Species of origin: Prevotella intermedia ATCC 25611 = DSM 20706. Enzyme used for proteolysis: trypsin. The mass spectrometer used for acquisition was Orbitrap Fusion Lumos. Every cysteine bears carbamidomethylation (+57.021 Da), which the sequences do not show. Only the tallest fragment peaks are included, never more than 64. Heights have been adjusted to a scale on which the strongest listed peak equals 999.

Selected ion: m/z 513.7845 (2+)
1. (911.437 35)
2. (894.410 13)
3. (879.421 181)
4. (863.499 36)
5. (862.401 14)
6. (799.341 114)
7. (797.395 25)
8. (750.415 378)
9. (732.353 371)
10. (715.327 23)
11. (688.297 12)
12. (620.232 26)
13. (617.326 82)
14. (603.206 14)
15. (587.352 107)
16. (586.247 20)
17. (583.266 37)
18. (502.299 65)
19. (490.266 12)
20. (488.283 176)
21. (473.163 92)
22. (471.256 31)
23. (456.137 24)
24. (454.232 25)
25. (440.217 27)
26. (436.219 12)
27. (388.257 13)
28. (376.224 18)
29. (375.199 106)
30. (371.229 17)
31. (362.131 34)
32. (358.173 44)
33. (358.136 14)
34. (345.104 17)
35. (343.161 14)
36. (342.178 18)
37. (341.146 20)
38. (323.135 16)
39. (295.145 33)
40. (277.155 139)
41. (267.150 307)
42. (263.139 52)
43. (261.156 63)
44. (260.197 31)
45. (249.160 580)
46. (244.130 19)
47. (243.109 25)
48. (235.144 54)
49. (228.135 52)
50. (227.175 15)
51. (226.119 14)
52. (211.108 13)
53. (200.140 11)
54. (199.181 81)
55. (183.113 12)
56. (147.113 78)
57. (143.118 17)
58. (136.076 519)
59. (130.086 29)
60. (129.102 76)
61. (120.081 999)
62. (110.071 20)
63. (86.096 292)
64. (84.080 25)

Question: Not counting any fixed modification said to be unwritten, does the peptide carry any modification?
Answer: No modification to report.

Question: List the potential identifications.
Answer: YIYVLNNK (prob. 0.99)

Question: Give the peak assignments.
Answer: 249.160 is a2; 136.076 is Imm-Y; 750.415 is y6; 86.096 is Imm-L/I; 488.283 is y4; 277.155 is b2; 587.352 is y5; 375.199 is y3; 147.113 is y1; 129.102 is y1-H2O; 261.156 is y2; 235.144 is internal YV-CO; 228.135 is internal LN; 263.139 is internal YV; 358.173 is y3-NH3; 863.499 is y7; 471.256 is y4-NH3; 130.086 is y1-NH3; 440.217 is b3; 84.080 is Imm-K-NH3; 244.130 is y2-NH3; 342.178 is internal LNN; 376.224 is internal IYV; 490.266 is internal YVLN; 200.140 is internal LN-CO
Probably co-isolated: FFDDNQIK/2 at m/z 513.75, with 260.197 is y2; 295.145 is b2; 388.257 is y3; 502.299 is y4; 617.326 is y5; 732.353 is y6; 879.421 is y7